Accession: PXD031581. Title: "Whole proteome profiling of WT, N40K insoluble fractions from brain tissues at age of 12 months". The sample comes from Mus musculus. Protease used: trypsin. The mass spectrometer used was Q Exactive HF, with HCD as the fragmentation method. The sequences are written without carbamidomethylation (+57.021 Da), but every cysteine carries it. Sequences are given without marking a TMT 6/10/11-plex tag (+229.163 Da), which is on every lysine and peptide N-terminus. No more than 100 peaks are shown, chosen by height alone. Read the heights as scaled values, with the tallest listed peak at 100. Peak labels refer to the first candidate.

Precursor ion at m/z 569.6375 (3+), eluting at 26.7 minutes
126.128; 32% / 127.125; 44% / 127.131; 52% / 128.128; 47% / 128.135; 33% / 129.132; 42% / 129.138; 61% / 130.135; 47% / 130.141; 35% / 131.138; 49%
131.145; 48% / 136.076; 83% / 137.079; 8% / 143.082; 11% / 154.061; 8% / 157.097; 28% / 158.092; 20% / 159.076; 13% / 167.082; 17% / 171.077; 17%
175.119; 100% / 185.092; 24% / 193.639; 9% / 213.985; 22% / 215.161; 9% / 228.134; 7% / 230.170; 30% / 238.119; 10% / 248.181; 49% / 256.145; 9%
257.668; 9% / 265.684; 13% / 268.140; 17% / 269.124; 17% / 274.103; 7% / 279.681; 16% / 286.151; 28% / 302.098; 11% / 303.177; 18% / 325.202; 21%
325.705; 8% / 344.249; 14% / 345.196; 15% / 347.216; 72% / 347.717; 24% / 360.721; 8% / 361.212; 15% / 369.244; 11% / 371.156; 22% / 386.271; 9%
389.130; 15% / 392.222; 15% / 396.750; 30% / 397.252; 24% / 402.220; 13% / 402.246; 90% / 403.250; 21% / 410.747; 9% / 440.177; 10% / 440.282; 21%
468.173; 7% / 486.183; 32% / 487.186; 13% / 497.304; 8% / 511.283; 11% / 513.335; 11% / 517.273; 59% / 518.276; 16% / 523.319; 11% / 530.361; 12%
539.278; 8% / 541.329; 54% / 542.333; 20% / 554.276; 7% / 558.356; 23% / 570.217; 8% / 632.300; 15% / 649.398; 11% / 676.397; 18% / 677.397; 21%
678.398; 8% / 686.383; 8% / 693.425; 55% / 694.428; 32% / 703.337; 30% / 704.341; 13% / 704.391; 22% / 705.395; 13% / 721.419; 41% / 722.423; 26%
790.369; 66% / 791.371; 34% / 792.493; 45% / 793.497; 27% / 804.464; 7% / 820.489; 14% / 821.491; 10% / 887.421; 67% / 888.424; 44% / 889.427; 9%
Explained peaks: y_1 +R = 175.119 | y_2 +Q = 303.177 | y_3 +V = 402.246 | y_4 +D = 517.273 | y_5 +D = 632.300 | y_6 +A = 703.337 | y_7 +S = 790.369 | y_8 +P = 887.421 | b_1 +R = 386.271 | b_1^2 = 193.639 | b_3 +AT = 558.356 | b_3^2 = 279.681 | b_4 +Y = 721.419 | b_4^2 = 361.212 | b_5 +V = 820.489 | b_5^2 = 410.747 | y_1-17 = 158.092 | y_2-17 = 286.151 | b_2-17 = 440.282 | b_3-17 = 541.329 | b_4-17 = 704.391 | a_3 = 530.361 | a_4 = 693.425 | a_5 = 792.493 | int PS-28 = 157.097 | int SA = 159.076 | int PS-18 = 167.082 | int PS = 185.092 | int VQ = 228.134 | int SAD = 274.103 | int ADD = 302.098 | int PSAD = 371.156 | int SADD = 389.130 | int PSADD = 486.183 | immonium Y = 136.076 | tag ion = 230.170 | reporter ion = 126.128 | reporter ion = 127.125 | reporter ion = 127.131 | reporter ion = 128.128 | reporter ion = 128.135 | reporter ion = 129.132 | reporter ion = 129.138 | reporter ion = 130.135 | reporter ion = 130.141 | reporter ion = 131.138 | reporter ion = 131.145 | immonium Y M+1 = 137.079 | y_3 M+1 = 403.250 | int PSADD M+1 = 487.186 | y_4 M+1 = 518.276 | b_3-17 M+1 = 542.333 | a_4 M+1 = 694.428 | y_6 M+1 = 704.341 | b_4-17 M+1 = 705.395 | b_4 M+1 = 722.423 | y_7 M+1 = 791.371 | a_5 M+1 = 793.497 | b_5 M+1 = 821.491 | y_8 M+1 = 888.424 | y_8 M+2 = 889.427
Top candidate: RATYVPSADDVQR (near certain, 99%)
Molecular formula: C70[13C]4H120N21[15N]O24
Monoisotopic mass: 1705.8950 Da
Share of listed intensity explained: 76%
Backbone bonds with an ion: 11 of 12
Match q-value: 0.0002
Protein's organism: Mus musculus
Observed mass: 1705.891 Da